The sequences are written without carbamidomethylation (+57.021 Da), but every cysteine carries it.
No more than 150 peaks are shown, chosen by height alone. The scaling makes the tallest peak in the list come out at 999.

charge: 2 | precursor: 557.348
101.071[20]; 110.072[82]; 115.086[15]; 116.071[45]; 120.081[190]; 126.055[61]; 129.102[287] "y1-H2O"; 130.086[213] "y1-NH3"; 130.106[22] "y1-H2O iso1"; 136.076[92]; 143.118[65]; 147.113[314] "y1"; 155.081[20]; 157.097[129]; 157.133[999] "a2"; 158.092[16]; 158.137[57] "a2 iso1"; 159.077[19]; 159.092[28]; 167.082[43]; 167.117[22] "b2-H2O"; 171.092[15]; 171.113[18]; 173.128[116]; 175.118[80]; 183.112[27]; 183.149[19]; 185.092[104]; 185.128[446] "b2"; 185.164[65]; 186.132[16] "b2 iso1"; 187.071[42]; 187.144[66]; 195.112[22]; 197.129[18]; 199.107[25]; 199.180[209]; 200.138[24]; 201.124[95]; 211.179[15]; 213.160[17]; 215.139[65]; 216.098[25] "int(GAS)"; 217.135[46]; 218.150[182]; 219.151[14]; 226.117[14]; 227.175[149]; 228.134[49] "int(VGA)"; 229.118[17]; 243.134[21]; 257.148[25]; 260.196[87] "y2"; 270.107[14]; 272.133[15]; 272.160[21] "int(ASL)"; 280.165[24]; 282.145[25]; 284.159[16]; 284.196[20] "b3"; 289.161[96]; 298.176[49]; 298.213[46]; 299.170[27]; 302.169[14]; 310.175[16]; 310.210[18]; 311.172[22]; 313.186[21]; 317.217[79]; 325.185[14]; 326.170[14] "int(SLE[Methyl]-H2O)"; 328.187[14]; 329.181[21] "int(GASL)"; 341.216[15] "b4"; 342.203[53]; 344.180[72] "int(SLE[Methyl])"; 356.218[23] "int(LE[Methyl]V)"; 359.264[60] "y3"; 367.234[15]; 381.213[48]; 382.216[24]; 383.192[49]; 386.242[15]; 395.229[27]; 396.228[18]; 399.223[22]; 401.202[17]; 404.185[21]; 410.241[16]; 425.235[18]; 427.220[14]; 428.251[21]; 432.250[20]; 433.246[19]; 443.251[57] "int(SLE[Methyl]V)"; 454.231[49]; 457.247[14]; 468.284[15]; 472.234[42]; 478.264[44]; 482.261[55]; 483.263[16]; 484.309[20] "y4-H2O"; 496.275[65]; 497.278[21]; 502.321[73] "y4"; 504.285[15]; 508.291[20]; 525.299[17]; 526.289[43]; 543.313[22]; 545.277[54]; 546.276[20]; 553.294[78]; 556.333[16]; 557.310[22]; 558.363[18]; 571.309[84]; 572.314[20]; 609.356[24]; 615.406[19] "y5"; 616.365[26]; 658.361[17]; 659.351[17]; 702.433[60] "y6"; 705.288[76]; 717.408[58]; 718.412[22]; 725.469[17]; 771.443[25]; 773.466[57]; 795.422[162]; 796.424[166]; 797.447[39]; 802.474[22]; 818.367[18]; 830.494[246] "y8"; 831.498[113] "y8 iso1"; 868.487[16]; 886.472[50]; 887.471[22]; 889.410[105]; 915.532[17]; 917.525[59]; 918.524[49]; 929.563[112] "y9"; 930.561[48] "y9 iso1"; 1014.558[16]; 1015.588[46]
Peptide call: AIVGASLE[Methyl]VIK [fairly high]
Mods: methylation on E8 | Formula: C51H92N12O15 | Monoisotopic mass: 1112.6805 Da | Bond coverage: 9 of 10 | Precursor neutral mass: 1112.681 Da

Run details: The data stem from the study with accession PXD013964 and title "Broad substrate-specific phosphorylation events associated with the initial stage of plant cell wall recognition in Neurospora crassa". Source species: Neurospora crassa. The study asks how Neurospora crassa changes protein phosphorylation in the first minutes after sensing plant cell wall-related sugars. Sucrose-grown wild-type mycelium was starved briefly, then shifted for 2 min to D-galacturonic acid plus L-rhamnose, D-glucose, D-xylose, cellobiose or glucomannodextrins, or kept for 1 h without carbon, with 4 biological replicates. Global proteome and IMAC-enriched phosphoproteome were measured label-free. Conditions of this sample: strain: FGSC 2489; genotype: wild type; medium: Vogel's salts, pre-grown on 2% sucrose; treatment: glucomannodextrins; dose: 2 mM; time: 2 minute. Enzyme used for proteolysis: trypsin. The data come from Q Exactive.